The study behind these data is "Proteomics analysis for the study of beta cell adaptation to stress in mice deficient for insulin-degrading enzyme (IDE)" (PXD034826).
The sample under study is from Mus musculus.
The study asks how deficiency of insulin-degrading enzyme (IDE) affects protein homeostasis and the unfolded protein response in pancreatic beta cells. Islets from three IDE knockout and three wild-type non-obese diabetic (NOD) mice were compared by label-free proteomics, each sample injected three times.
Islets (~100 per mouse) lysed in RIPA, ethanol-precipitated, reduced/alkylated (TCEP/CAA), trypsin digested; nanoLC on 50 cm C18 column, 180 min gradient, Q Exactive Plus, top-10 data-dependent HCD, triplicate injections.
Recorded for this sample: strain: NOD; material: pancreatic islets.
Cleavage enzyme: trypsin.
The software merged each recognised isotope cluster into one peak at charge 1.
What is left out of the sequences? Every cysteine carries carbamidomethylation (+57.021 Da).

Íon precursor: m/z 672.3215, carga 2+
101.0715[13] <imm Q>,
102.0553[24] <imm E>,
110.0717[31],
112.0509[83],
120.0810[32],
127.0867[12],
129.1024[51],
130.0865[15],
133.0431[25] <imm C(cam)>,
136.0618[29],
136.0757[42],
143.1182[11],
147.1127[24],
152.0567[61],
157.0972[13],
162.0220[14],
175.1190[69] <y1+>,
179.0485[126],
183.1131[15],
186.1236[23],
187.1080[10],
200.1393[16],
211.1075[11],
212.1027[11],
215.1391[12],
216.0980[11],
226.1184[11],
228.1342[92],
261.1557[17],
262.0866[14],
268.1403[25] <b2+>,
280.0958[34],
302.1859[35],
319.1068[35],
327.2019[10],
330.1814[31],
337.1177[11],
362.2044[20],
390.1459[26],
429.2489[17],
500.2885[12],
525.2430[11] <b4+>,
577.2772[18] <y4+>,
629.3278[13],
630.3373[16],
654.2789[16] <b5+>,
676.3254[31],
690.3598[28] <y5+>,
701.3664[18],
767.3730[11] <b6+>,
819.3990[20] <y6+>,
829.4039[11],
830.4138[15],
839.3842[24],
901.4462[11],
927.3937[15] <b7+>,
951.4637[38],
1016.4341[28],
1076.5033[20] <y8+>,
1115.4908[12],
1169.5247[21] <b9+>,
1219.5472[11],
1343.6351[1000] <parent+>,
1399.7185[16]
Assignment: [Gln->pyro-Glu]-QRQEELCLER
Estimated confidence: 90%
Calculated monoisotopic mass: 1342.6299 Da | Mass error: -1.1 ppm | Share of listed intensity explained: 51% | Backbone bonds with an ion: 6 of 9 | Source protein: Retinol-binding protein 4 (Rbp4, Q00724) | Measured neutral mass: 1342.628 Da